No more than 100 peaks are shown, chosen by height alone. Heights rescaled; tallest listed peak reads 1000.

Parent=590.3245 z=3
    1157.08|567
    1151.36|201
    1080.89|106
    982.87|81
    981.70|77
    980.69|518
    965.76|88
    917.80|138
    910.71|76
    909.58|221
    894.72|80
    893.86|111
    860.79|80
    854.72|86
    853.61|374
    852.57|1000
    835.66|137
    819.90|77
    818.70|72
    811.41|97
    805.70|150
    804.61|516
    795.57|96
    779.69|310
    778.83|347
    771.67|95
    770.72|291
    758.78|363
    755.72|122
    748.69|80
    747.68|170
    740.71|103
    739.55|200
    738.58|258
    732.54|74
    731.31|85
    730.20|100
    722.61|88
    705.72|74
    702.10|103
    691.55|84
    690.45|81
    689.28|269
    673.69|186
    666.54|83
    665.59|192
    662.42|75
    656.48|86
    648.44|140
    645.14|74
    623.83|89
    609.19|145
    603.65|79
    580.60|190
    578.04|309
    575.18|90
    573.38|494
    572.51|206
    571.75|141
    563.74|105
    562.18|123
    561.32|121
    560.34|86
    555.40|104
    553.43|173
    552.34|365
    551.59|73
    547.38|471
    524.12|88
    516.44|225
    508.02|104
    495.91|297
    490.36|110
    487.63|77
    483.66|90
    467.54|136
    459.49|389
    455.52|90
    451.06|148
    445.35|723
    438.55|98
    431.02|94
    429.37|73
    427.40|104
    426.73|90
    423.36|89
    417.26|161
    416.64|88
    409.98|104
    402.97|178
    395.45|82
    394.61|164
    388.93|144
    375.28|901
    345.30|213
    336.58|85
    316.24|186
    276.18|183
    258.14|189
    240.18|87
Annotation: y7+ (852.57), y3+ (375.28), b7+ (804.61), b8++ (459.49), y7+ isotope (853.61), y13++ (778.83), y6+ (738.58), b9++ (516.44), y2+ (276.18), b7++ (402.97), b13++ (747.68), b7+ isotope (805.70), b8+ (917.80), y14++ (835.66), y4+ (490.36), y8++ (483.66), y8+ (965.76), b6+ (691.55)
Assignment: VIGH[Carbamidomethyl]LNILNFTDVEK
Assignment confidence: tentative, 55%
Close rivals: [Carbamidomethyl]-VIGHLNILNFTDVEK (doubtful, 20%); something unlisted (doubtful, 25%)
Too few site-determining ions to place the modification firmly.
Observed mass: 1767.952 Da

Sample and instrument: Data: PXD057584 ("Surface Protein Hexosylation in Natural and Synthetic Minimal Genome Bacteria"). The study's record names Mycoplasmoides genitalium G37 and Mycoplasma mycoides subsp. capri str. GM12. Stationary-phase cells grown in SP4 with maltose, PBS-washed, osmotically lysed, membranes pelleted at 36,000 x g; Rapigest, reduction/alkylation, trypsin/Lys-C digest, C18 cleanup; nanoLC C18 on Orbitrap Velos Pro, top-18 CID DDA. Sample conditions: strain: JCVI-Syn3A; material: membrane-enriched cell fraction; genotype: synthetic minimal genome; medium: SP4 medium with 3 mg/mL maltose; time: stationary phase; extract: trypsin/Lys-C digest, C18 cleanup. Enzymatic digestion was performed using trypsin. Which instrument? LTQ Orbitrap Velos Pro. The fragment scans are low resolution (about ±0.5 m/z).